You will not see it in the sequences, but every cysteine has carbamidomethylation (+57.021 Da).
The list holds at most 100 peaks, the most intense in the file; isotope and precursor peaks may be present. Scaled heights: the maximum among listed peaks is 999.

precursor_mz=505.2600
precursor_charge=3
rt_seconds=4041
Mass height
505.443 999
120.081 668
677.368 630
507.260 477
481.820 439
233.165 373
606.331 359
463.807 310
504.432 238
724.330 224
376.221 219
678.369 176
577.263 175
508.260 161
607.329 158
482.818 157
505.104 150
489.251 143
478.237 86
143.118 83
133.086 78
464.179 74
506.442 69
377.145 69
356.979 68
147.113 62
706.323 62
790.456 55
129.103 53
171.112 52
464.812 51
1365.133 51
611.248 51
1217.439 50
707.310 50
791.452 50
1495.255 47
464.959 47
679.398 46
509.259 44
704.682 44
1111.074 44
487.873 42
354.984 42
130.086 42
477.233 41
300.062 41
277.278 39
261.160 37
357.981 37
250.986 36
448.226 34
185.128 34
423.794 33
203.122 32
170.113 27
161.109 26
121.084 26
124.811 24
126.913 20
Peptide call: ISFNDFLAVMTQK, very likely
PTMs: none | Error: -4.3 ppm | Share of listed intensity explained: 57% | Protein: Centrin-1 (CETN1, Q12798) | Location: 84-96 | Measured neutral mass: 1512.758 Da
Assigned peaks: 147.113 y1, 376.221 y3, 507.260 y4, 606.331 y5, 677.368 y6, 790.456 y7, 577.263 b5, 724.330 b6, 129.103 y1-H2O, 130.086 y1-NH3, 489.251 y4-H2O, 706.323 b6-H2O, 707.310 b6-NH3, 143.118 int(AV-CO), 171.112 int(AV), 185.128 int(LA), 233.165 int(FL-CO), 261.160 int(FL), 377.145 int(FND), 464.179 int(SFND), 120.081 immonium F, 121.084 immonium F+i, 508.260 y4+i, 509.259 y4+2i, 607.329 y5+i, 678.369 y6+i, 791.452 y7+i

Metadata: The sample under study is from Homo sapiens. The enzyme used for digestion was trypsin. Fragmentation was carried out by HCD.